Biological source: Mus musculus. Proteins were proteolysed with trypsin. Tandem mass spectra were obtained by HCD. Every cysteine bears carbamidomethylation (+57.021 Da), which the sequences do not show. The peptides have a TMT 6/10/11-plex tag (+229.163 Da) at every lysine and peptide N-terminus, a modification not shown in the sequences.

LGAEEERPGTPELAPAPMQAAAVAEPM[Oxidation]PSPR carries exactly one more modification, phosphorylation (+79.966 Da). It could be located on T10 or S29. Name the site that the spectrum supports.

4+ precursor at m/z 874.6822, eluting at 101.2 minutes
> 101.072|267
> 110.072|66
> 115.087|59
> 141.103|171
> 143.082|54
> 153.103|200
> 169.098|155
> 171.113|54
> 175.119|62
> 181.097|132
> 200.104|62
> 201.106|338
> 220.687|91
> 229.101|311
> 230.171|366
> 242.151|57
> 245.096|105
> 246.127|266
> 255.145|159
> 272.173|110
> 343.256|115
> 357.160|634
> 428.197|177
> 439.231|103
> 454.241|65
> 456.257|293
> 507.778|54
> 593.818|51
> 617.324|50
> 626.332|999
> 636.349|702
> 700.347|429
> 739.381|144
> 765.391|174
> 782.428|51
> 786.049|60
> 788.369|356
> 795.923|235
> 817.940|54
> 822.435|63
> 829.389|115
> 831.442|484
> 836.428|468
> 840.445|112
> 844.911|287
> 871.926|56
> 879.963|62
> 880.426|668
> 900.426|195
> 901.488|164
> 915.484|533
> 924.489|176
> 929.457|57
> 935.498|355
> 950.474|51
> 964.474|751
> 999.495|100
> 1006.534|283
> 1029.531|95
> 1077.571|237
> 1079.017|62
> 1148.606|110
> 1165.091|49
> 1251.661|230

What is seen for y6 at 700.347, b14²⁺ at 880.426 and b16²⁺ at 964.474 fits T10 and does not fit S29. With the modification at T10, the peptide reads LGAEEERPGT[Phospho]PELAPAPMQAAAVAEPM[Oxidation]PSPR.

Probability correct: 99%
Annotated peaks: 175.119 [y1], 272.173 [y2], 456.257 [y4], 700.347 [y6], 829.389 [y7], 900.426 [y8], 999.495 [y9], 343.256 [b1], 507.778 [b7²⁺], 788.369 [b12²⁺], 844.911 [b13²⁺], 880.426 [b14²⁺], 964.474 [b16²⁺], 255.145 [y2-NH3], 439.231 [y4-NH3], 636.349 [y6-CH4SO], 765.391 [y7-CH4SO], 836.428 [y8-CH4SO], 935.498 [y9-CH4SO], 1006.534 [y10-CH4SO], 1077.571 [y11-CH4SO], 1148.606 [y12-CH4SO], 1251.661 [b10-H3PO4], 626.332 [b10-H3PO4²⁺], 739.381 [b12-H3PO4²⁺], 795.923 [b13-H3PO4²⁺], 831.442 [b14-H3PO4²⁺], 879.963 [b15-H3PO4²⁺], 915.484 [b16-H3PO4²⁺], 1029.531 [b18-H3PO4²⁺], 115.087 [int(AA-CO)], 141.103 [int(AP-CO)], 143.082 [int(AA)], 169.098 [int(AP)], 171.113 [int(AV)], 200.104 [int(QA)], 201.106 [int(PM-CO)], 229.101 [int(PM)], 242.151 [int(AAV)], 245.096 [int(PM[Oxidation])], 357.160 [int(PMQ)], 428.197 [int(APMQ)], 101.072 [Imm-Q], 230.171 [tag ion]